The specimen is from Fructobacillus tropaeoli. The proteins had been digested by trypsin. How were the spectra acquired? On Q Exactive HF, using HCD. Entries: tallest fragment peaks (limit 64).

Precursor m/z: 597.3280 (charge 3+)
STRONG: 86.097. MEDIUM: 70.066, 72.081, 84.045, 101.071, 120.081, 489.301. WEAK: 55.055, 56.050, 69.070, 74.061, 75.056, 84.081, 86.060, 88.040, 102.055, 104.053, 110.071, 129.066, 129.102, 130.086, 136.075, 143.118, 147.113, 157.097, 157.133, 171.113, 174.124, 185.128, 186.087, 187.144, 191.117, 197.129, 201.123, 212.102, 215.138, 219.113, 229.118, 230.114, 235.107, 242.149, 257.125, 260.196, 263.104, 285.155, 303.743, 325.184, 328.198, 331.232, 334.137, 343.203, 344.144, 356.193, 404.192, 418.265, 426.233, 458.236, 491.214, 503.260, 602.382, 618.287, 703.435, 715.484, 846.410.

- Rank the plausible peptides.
  VGQAFDLDLQTIASALK
P(correct): 99%
Other possibilities: none close

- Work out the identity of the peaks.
  86.097 [L/I immonium], 72.081 [V immonium], 101.071 [Q immonium], 84.045 [Q-NH3 immonium], 120.081 [F immonium], 489.301 [y5+], 285.155 [b3+], 201.123 [y4-NH3++], 703.435 [y7+], 74.061 [y1++], 129.102 [a2+], 84.081 [K-NH3 immonium], 147.113 [y1+], 418.265 [y4+], 229.118 [internal DL], 257.125 [internal GQA], 602.382 [y6+], 212.102 [internal QT-H2O], 260.196 [y2+], 88.040 [D immonium], 187.144 [internal TI-CO], 356.193 [b4+], 186.087 [internal GQ], 130.086 [y1-NH3+], 242.149 [internal LQ], 219.113 [internal AF], 344.144 [internal DLD], 157.097 [b2+], 263.104 [internal FD], 185.128 [internal IA], 191.117 [internal AF-CO], 331.232 [y3+], 230.114 [internal QT], 334.137 [internal AFD], 215.138 [internal TI], 618.287 [b6+], 197.129 [internal TI-H2O], 503.260 [b5+], 491.214 [internal FDLD], 404.192 [internal GQAF], 157.133 [internal IA-CO], 328.198 [a4+], 235.107 [internal FD-CO]

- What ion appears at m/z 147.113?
  That's y1+ at m/z 147.113, in other words the last residue (K), charge 1+.

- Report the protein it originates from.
  UDP-N-acetylmuramoyl-tripeptide--D-alanyl-D-alanine ligase (murF, A0ABN9YU68), residues 280 to 296.

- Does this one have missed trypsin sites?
  There are none.